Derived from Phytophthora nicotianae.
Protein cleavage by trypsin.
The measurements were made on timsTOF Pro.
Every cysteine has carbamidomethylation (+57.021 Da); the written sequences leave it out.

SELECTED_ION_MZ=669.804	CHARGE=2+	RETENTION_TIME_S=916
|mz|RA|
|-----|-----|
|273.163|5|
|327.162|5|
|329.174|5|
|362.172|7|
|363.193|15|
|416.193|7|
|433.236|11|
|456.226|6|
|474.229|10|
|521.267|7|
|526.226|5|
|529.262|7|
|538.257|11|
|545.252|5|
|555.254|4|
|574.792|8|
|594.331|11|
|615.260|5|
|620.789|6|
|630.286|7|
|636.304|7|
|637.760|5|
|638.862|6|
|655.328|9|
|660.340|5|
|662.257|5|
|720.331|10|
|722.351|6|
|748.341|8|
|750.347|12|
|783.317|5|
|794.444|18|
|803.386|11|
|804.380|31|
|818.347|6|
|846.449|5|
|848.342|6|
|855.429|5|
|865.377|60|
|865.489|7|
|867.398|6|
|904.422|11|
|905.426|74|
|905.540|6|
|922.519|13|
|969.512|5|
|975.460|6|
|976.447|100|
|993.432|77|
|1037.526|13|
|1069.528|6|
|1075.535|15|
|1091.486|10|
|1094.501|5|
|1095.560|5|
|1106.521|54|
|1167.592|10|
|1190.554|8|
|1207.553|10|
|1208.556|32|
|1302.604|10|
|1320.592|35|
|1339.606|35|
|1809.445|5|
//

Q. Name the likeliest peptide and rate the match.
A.
1. MTLQDNDMAATK (99%)

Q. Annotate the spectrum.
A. b4-H2O = 456.23 | b4 = 474.23 | y5 = 521.27 | y10-NH3++ = 545.25 | y6 = 636.30 | y7 = 750.35 | b7 = 818.35 | y8-NH3 = 848.34 | y8 = 865.38 | y9 = 993.43 | y10 = 1106.52 | y11-NH3 = 1190.55 | y11 = 1207.55

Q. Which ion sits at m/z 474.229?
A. The peak at m/z 474.229 is b4: the first 4 residues (MTLQ), charge 1+.